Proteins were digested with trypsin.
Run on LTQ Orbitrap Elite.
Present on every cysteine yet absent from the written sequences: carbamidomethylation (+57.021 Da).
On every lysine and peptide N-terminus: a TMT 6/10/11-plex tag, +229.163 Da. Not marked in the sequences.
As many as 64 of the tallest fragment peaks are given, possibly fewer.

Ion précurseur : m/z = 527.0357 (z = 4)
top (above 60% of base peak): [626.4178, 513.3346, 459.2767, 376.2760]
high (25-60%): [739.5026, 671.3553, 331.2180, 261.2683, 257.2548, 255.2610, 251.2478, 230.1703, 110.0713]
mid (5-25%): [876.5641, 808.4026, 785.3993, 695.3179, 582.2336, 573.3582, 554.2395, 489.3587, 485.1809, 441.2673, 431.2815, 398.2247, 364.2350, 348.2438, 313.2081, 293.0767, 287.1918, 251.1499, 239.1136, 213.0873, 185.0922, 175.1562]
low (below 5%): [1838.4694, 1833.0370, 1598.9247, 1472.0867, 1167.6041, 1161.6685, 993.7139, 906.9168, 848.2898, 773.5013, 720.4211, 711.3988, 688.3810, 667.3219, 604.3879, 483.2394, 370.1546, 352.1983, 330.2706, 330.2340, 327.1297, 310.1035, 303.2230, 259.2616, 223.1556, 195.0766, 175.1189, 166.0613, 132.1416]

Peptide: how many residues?
It contains 14 residues.

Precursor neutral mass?
Using (m/z − 1.00728) × 4, the mass is 2104.114 Da.

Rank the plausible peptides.
TQPDNPDMTHLIHK
Conf.: 0.99

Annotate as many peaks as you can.
376.2760 y1
513.3346 y2
626.4178 y3
739.5026 y4
876.5641 y5
331.2180 b1
459.2767 b2
671.3553 b4
785.3993 b5
441.2673 b2-H2O
303.2230 a1
431.2815 a2
185.0922 int PD-CO
213.0873 int PD
223.1556 int HL-CO
239.1136 int TH
251.1499 int HL
327.1297 int PDN
352.1983 int THL
364.2350 int HLI
370.1546 int MTH
483.2394 int MTHL
485.1809 int DMTH
582.2336 int PDMTH
695.3179 int PDMTHL
110.0713 immonium H
230.1703 tag ion

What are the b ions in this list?
b1, b2, b4 and b5.

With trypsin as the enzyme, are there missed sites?
None present.

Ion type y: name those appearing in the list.
y1, y2, y3, y4 and y5.